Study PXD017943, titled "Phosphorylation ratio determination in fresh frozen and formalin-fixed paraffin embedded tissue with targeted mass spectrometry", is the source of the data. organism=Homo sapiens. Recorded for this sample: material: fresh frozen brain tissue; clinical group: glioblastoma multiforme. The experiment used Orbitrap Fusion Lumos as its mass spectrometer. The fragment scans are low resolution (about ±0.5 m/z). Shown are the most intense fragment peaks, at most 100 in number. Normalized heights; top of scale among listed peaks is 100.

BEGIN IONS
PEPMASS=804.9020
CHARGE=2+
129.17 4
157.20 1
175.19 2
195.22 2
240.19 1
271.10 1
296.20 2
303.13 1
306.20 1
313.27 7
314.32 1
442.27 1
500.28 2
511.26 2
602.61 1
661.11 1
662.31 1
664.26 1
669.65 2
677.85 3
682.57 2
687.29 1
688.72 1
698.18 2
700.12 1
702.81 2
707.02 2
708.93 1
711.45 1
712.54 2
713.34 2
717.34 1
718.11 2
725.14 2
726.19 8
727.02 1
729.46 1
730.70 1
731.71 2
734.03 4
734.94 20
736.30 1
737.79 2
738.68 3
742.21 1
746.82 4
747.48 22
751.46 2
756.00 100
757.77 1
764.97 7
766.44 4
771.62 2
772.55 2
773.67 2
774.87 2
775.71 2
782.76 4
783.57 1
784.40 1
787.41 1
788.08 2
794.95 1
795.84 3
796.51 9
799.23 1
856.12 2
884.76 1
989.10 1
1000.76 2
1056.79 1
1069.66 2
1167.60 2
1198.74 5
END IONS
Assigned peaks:
  175.19 y1 +R
  1167.60 y10
  313.27 b2 +RR
  1069.66 y10-H3PO4
  1198.74 y11-H3PO4
  677.85 y12-H3PO4^2+
  511.26 b4-H3PO4
  129.17 a1
  756.00 prec-H3PO4^2+
  795.84 prec-H2O^2+
Candidates:
1. RRES(ph)QTALVANQR | likely
2. RRESQT(ph)ALVANQR | long shot
Localization is not certain.
From protein: Transmembrane protein 100 (TMEM100, Q9NV29) | Protein's organism: Homo sapiens | Precursor neutral mass: 1607.789 Da